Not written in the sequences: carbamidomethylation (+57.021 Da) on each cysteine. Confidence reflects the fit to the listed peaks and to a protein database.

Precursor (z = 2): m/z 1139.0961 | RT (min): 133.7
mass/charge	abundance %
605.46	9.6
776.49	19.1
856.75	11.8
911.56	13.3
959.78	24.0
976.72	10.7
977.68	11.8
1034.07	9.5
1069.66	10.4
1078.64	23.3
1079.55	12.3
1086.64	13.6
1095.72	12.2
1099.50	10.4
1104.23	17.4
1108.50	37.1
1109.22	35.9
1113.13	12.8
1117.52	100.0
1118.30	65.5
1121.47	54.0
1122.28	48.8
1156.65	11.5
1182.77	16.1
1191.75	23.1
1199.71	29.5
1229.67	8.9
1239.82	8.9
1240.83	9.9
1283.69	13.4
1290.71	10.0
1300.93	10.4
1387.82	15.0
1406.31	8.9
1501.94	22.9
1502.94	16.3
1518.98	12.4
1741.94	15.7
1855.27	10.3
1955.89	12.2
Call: (+43.01)-AVIERFNNVLTSNGAEITGTK
Probability correct: 35%
Measured neutral mass: 2276.178 Da
Fragment assignments: 1199.71 b10; 1078.64 y11; 1191.75 y12; 1501.94 b13; 776.49 y8; 1502.94 b13+i; 1182.77 b10-NH3; 1741.94 b16-NH3; 1387.82 b12; 1086.64 b9; 1283.69 b11-NH3; 911.56 y17(2+); 1518.98 y15; 1079.55 y11+i; 977.68 y10; 1300.93 b11; 1069.66 b9-NH3; 1290.71 y13

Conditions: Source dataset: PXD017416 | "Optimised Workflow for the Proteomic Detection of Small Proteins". This one is from Bacillus subtilis subsp. subtilis str. 168. The sample: strain: 168 trp+; material: cells; extract: Lys-C digest; method: LTQ Orbitrap Elite, CID. The method of fragmentation was CID. MS2 resolution: low (0.5 m/z tolerance).